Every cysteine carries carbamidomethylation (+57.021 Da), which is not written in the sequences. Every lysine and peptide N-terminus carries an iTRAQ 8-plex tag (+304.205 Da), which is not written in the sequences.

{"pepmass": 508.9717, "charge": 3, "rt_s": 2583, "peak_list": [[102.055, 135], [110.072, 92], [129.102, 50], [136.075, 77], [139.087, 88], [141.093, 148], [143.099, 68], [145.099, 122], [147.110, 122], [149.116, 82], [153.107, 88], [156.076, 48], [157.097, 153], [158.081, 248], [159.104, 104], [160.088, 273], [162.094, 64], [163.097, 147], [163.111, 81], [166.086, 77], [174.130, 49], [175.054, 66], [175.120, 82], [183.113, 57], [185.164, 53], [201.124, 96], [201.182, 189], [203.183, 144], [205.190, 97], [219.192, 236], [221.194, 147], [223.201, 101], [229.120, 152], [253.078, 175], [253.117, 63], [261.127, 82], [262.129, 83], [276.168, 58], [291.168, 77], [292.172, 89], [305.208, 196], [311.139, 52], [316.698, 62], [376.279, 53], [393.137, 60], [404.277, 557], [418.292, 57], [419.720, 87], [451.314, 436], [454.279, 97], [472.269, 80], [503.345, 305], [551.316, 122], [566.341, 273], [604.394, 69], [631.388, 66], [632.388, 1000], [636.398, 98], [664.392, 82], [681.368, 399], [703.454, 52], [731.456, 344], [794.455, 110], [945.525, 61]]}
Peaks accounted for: 451.314 -> y1, 566.341 -> y2, 681.368 -> y3, 794.455 -> y4, 404.277 -> b1, 503.345 -> b2, 632.388 -> b3, 731.456 -> b4, 376.279 -> a1, 604.394 -> a3, 102.055 -> E immonium, 305.208 -> cleaved tag
Proposed peptide: VVEVLN[Deamidated]DK - 0.99
Mods: deamidation on N6 | Elemental formula: C54[13C]14H117N15[15N]2O21 | Calculated monoisotopic mass: 1523.9020 Da | Bond coverage: 7 of 7 | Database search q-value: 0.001 | From protein: Putative arylsulfatase B (C7M84_019351, A0A3R7LZ14) | Location: 259-266 | Taxon: Penaeus vannamei | Measured neutral mass: 1523.893 Da | Order not fixed by the main ion series: none

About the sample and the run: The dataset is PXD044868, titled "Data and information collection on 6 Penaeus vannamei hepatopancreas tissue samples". The biological source of the sample is Penaeus vannamei. Experimental condition: material: hepatopancreas; treatment: white spot syndrome virus infection; time: 12 h post infection. Peptides were produced with trypsin as the protease. The instrument used was Q Exactive HF.